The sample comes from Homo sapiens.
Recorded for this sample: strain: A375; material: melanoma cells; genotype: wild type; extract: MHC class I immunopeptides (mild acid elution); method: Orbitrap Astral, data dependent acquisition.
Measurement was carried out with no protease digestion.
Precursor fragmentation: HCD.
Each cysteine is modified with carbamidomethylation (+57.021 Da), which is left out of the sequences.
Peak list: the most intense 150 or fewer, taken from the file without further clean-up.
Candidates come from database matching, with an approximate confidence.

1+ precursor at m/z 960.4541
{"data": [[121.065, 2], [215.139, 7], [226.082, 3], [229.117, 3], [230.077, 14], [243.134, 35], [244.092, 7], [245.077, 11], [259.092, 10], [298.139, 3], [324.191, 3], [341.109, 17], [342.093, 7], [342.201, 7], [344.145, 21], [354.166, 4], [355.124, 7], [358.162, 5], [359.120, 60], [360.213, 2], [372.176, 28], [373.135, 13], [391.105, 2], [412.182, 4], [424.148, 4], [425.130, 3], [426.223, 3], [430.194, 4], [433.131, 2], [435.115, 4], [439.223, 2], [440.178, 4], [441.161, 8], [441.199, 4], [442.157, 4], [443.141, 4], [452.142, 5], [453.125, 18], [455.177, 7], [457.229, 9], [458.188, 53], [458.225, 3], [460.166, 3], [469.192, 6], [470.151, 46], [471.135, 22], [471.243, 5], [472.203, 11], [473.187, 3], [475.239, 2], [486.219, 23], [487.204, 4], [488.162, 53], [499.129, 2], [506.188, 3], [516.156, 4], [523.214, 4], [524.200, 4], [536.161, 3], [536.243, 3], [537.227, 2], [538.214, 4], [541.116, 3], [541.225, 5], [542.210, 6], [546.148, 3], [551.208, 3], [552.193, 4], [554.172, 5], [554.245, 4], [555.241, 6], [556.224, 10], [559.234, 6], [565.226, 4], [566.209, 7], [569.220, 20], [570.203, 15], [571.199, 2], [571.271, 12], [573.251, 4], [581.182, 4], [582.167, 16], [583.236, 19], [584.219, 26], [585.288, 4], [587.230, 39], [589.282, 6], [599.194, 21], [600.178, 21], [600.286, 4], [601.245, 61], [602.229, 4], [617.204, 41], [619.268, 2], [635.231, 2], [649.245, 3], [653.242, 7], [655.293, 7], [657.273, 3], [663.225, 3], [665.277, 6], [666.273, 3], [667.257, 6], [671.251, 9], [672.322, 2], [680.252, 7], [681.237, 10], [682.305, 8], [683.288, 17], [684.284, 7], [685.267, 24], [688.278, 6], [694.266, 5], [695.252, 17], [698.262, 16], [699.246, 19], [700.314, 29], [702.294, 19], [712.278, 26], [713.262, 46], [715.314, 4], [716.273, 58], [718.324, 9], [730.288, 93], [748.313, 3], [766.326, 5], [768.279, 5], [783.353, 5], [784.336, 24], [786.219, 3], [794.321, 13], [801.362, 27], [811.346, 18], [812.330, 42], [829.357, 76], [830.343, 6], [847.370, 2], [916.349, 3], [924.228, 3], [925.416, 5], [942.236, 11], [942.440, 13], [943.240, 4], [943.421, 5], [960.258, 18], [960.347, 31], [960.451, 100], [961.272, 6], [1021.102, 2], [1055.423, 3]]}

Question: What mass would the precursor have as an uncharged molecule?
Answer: 959.447 Da, i.e. (m/z − 1.00728) × 1.

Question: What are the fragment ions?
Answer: {"215.139": "a2", "243.134": "b2", "341.109": "internal-END-H2O", "342.201": "y3-H2O", "344.145": "internal-DEV", "355.124": "internal-EEN-H2O", "359.120": "internal-END", "360.213": "y3", "372.176": "b3", "373.135": "internal-EEN", "457.229": "y4-H2O", "458.188": "internal-NDEV", "458.225": "a4", "469.192": "b4-NH3", "475.239": "y4", "486.219": "b4", "488.162": "internal-EEND", "571.271": "y5-H2O", "573.251": "a5", "583.236": "b5-H2O", "584.219": "b5-NH3", "589.282": "y5", "601.245": "b5", "700.314": "y6-H2O", "702.294": "a6", "712.278": "b6-H2O", "713.262": "b6-NH3", "718.324": "y6", "730.288": "b6", "801.362": "a7", "811.346": "b7-H2O", "812.330": "b7-NH3", "829.357": "b7", "830.343": "y7-NH3", "847.370": "y7", "942.440": "precursor-H2O", "943.421": "precursor-NH3", "960.451": "precursor"}

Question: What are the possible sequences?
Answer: IEENDEVL
Match probability: 0.99

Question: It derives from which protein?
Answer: Small ribosomal subunit protein uS12 (RPS23, P62266), residues 94 to 101.